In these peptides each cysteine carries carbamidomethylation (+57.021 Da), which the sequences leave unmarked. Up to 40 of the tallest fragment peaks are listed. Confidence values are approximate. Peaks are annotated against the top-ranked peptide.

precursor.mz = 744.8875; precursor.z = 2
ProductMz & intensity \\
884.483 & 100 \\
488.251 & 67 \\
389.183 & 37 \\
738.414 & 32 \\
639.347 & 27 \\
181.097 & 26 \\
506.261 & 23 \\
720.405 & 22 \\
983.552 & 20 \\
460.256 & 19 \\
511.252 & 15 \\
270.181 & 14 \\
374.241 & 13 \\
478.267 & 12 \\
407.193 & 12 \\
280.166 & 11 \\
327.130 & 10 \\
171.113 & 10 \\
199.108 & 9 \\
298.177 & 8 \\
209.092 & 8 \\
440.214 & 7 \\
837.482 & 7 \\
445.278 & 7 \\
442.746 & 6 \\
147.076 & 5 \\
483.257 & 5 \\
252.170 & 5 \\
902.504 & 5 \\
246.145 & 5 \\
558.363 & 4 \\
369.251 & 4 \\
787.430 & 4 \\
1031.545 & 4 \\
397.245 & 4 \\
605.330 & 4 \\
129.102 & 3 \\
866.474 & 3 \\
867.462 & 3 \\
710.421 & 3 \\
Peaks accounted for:
902.504 → y9
1031.545 → y10
884.483 → y9-H2O
442.746 → y9-H2O^2
327.130 → b4-H2O
440.214 → b5-H2O
270.181 → internal GLV
Proposed sequence: SGAELEGLVRAAQST (possible)

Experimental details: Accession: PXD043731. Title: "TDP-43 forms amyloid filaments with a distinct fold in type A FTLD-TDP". The sample was prepared from Homo sapiens. Proteins were digested with chymotrypsin. The instrument in this experiment was Orbitrap Eclipse; ions were fragmented by HCD.